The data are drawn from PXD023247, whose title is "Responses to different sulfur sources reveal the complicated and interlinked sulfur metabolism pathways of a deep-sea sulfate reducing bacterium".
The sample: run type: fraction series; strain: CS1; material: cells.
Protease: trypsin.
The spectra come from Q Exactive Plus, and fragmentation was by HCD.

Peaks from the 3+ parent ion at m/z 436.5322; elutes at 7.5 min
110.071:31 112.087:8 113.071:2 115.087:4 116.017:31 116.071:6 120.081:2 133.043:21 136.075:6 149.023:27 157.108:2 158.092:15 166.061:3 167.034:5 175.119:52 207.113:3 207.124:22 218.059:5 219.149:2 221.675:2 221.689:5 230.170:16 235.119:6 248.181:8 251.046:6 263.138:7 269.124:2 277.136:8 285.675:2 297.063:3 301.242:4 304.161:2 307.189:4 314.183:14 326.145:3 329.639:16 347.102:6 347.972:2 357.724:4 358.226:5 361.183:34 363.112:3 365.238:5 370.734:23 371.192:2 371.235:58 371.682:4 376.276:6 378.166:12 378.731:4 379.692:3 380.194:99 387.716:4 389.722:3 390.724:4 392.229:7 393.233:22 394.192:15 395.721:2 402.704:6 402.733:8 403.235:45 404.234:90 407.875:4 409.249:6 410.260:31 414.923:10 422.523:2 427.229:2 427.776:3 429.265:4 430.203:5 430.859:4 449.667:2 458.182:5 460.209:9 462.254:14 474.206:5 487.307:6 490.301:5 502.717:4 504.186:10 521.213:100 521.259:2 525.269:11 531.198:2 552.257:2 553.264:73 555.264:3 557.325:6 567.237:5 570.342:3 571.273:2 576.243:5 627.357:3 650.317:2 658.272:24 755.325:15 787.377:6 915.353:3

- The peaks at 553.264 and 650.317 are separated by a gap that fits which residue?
  Delta = 97.053; match: proline (P) (residue mass 97.053).

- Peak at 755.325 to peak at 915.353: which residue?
  Gap of 160.028 observed, consistent with residue mass 160.031 for cysteine (C) with carbamidomethylation.

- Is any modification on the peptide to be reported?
  Yes, as follows: a TMT 6/10/11-plex tag on the N-terminus, carbamidomethylation on C2 and carbamidomethylation on C5.

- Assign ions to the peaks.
  521.213: y4, 553.264: b2, 175.119: y1, 361.183: y3, 110.071: imm. H, 658.272: y5, 393.233: b1, 133.043: imm. C(cam), 230.170: whole tag, 329.639: y5²⁺, 394.192: b4²⁺, 755.325: y6, 158.092: y1-NH3, 378.166: y6²⁺, 525.269: a2, 504.186: y4-NH3, 112.087: imm. R-NH3, 136.075: imm. Y, 347.102: internal C(cam)GE, 787.377: b4, 458.182: y7²⁺, 567.237: b7²⁺, 474.206: b5²⁺, 365.238: a1, 430.859: p-NH3³⁺, 502.717: b6²⁺, 915.353: y7, 650.317: b3, 304.161: y2, 449.667: y7-NH3²⁺, 157.108: y1-H2O

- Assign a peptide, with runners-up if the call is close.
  {"(tmt)-YC(cam)PHC(cam)GER": 0.99}

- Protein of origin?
  pyruvate carboxylase (E8L03_04525, A0ABX6NCB6), residues 1220 to 1227 (shared; other genes: 1).

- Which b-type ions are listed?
  b1, b2, b3, b4, b5, b6 and b7.